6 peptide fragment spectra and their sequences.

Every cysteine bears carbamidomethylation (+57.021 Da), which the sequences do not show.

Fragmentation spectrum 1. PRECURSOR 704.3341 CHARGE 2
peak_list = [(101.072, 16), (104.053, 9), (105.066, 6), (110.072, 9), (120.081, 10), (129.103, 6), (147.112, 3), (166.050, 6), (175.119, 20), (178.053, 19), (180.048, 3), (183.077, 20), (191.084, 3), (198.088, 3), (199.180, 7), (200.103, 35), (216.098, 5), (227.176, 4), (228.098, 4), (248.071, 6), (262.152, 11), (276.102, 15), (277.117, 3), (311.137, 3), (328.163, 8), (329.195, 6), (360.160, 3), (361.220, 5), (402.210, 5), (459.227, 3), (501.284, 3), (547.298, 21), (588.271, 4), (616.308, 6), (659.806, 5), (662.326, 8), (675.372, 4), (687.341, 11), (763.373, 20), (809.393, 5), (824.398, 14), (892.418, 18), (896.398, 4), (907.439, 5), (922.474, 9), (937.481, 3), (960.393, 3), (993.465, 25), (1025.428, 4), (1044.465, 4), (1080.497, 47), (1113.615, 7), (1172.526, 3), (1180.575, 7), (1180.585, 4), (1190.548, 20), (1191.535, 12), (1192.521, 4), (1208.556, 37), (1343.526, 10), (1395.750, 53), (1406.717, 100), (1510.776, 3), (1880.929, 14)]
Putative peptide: AQQSTETDWVSR, 90%
Formula: C58H90N18O23
Matched intensity: 45%
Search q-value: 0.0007
Assigned peaks: 101.072 is immonium Q | 175.119 is y1 | 183.077 is b2-17 | 198.088 is internal-QS-18 | 200.103 is b2 | 216.098 is internal-QS | 262.152 is y2 | 311.137 is b3-17 | 328.163 is b3 | 361.220 is y3 | 547.298 is y4 | 659.806 is y11-18^2+ | 662.326 is y5 | 763.373 is y6 | 892.418 is y7 | 993.465 is y8 | 1080.497 is y9 | 1190.548 is y10-18 | 1191.535 is y10-17 | 1208.556 is y10

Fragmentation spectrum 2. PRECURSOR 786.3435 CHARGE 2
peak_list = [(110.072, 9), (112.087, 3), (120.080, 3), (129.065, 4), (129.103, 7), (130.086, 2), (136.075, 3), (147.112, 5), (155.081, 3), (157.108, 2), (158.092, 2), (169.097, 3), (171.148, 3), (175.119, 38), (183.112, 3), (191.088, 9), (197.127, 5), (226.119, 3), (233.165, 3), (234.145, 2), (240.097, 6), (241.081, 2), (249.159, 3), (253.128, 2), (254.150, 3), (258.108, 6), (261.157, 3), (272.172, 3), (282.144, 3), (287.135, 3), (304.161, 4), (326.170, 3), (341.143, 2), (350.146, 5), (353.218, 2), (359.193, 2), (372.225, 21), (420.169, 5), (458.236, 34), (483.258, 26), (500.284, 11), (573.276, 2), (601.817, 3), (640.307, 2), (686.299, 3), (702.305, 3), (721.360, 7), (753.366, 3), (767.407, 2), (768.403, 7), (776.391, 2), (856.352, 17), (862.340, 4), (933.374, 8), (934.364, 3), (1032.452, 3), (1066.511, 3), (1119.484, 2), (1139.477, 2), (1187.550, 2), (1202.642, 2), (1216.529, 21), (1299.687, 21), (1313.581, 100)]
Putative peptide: EQPPSVACEDPADR with an M+1 precursor, 99%
Formula: C63H99N19O26S
Matched intensity: 50%
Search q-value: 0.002
Assigned peaks: 112.087 is immonium R-17 | 157.108 is y1-18 | 158.092 is y1-17 | 169.097 is internal-PA | 175.119 is y1 | 226.119 is internal-QP | 240.097 is b2-18 | 241.081 is b2-17 | 258.108 is b2 | 282.144 is internal-PPS | 458.236 is y4 | 702.305 is y6 | 862.340 is y7 | 933.374 is y8 | 1032.452 is y9 | 1119.484 is y10 | 1216.529 is y11 | 1313.581 is y12

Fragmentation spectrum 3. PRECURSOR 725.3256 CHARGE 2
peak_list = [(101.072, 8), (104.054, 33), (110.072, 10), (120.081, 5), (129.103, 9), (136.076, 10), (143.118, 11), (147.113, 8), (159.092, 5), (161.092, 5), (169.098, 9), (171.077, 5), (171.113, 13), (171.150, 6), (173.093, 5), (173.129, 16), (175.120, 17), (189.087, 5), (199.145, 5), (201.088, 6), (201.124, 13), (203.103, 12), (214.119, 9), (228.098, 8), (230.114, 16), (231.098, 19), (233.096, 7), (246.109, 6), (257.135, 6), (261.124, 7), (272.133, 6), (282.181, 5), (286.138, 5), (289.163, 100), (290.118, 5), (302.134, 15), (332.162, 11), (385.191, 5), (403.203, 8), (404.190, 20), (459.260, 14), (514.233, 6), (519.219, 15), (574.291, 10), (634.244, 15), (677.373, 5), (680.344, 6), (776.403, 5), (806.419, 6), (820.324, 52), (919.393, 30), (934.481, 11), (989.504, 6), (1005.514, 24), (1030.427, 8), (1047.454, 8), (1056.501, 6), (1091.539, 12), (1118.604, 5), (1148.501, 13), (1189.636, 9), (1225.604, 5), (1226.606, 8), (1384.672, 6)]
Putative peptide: LGMTQVWDDN[Deamidated]NR, 98%
Formula: C60H92N18O22S
Matched intensity: 52%
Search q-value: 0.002
Assigned peaks: 101.072 is immonium Q | 104.054 is immonium M | 143.118 is a2 | 159.092 is immonium W | 171.113 is b2 | 175.120 is y1 | 230.114 is internal-TQ | 233.096 is internal-MT | 289.163 is y2 | 290.118 is internal-GMT | 385.191 is b4-18 | 403.203 is b4 | 404.190 is y3 | 514.233 is b5-17 | 519.219 is y4 | 634.244 is y5 | 820.324 is y6 | 919.393 is y7 | 1030.427 is y8-17 | 1047.454 is y8 | 1148.501 is y9

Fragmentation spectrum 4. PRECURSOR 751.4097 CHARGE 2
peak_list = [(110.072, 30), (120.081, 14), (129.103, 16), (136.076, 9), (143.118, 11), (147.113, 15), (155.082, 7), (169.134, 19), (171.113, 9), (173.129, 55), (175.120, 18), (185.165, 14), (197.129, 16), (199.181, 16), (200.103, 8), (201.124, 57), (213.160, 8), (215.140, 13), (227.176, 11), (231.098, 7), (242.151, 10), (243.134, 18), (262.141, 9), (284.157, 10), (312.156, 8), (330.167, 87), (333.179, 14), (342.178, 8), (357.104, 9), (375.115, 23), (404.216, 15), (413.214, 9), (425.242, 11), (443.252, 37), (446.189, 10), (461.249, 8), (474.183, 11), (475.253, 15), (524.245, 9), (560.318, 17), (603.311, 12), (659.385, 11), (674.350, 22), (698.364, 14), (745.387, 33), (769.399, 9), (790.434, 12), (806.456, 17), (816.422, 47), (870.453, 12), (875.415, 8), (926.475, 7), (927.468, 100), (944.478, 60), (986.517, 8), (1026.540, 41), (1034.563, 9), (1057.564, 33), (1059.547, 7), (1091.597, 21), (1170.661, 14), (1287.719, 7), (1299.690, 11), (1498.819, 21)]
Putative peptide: SIELIQAAAQAAADK with an M+2 precursor, 99%
Formula: C64H110N18O23
Matched intensity: 54%
Assigned peaks: 129.103 is y1-18 | 147.113 is y1 | 173.129 is a2 | 199.181 is internal-LI-28 | 200.103 is internal-QA | 201.124 is b2 | 215.140 is internal-IE-28 | 227.176 is internal-LI | 242.151 is internal-IQ | 243.134 is internal-IE | 262.141 is y2 | 312.156 is b3-18 | 330.167 is b3 | 333.179 is y3 | 342.178 is internal-QAAA | 404.216 is y4 | 425.242 is b4-18 | 443.252 is b4 | 475.253 is y5 | 603.311 is y6 | 674.350 is y7 | 745.387 is y8 | 816.422 is y9 | 926.475 is y10-18 | 944.478 is y10 | 1057.564 is y11 | 1170.661 is y12 | 1299.690 is y13

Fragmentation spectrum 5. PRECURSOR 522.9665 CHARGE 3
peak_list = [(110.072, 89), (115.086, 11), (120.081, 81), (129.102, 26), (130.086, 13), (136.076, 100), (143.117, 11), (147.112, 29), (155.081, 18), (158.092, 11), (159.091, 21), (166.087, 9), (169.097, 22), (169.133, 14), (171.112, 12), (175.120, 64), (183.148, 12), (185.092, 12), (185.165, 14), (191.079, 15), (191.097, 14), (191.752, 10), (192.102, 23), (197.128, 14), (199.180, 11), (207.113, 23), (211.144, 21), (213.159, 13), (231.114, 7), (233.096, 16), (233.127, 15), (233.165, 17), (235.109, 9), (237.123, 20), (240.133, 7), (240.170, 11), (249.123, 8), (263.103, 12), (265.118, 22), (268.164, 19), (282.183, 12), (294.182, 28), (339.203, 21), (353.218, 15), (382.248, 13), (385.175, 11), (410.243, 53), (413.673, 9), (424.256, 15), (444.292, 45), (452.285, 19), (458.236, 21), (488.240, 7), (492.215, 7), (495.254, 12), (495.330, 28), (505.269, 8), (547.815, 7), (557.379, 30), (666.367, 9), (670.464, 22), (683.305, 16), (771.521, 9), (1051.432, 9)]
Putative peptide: PSAEPSNLTLLGLVR, 99%
Formula: C69H119N19O22
Matched intensity: 17%
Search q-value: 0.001
Assigned peaks: 158.092 is y1-17 | 175.120 is y1 | 185.092 is b2 | 385.175 is b4 | 444.292 is y4 | 557.379 is y5 | 670.464 is y6 | 683.305 is b7 | 771.521 is y7

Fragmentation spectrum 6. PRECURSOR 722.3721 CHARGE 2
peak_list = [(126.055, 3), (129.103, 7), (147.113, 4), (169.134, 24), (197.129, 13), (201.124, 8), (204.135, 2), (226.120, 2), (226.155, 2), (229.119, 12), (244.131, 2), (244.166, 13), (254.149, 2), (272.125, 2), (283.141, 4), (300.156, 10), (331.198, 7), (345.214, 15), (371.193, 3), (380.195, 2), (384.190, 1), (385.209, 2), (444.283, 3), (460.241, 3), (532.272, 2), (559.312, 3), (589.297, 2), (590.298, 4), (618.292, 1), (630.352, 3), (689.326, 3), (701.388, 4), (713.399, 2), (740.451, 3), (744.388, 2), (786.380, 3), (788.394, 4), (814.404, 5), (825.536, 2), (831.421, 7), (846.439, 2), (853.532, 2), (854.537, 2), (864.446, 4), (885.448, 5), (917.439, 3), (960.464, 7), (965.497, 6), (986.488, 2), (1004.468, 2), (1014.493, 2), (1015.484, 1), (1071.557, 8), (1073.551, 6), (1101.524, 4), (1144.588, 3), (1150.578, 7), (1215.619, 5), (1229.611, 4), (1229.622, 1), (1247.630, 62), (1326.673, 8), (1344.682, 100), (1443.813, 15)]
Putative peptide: VPPGQTYAAVESPK, 90%
Formula: C65H102N16O21
Matched intensity: 72%
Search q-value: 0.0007
Assigned peaks: 129.103 is y1-18 | 147.113 is y1 | 169.134 is a2 | 197.129 is b2 | 201.124 is internal-VE-28 | 226.155 is y2-18 | 229.119 is internal-VE | 244.166 is y2 | 283.141 is internal-PGQ | 300.156 is internal-AVE | 331.198 is y3 | 371.193 is internal-AAVE | 380.195 is internal-PPGQ | 384.190 is internal-PGQT | 460.241 is y4 | 559.312 is y5 | 618.292 is internal-PGQTYA | 630.352 is y6 | 701.388 is y7 | 814.404 is b8 | 846.439 is y8-18 | 864.446 is y8 | 885.448 is b9 | 965.497 is y9 | 1150.578 is y11 | 1229.611 is y12-18 | 1247.630 is y12 | 1326.673 is y13-18 | 1344.682 is y13

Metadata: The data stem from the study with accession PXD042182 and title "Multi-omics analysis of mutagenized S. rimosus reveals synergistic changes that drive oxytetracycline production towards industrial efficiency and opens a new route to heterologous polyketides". Sample: Streptomyces rimosus subsp. rimosus. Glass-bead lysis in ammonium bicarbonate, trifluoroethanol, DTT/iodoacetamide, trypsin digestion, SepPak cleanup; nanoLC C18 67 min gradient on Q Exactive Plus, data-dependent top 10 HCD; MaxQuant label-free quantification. The proteins were cleaved with trypsin. Multiply charged fragments may be listed at their singly charged m/z, since the data were charge-deconvoluted.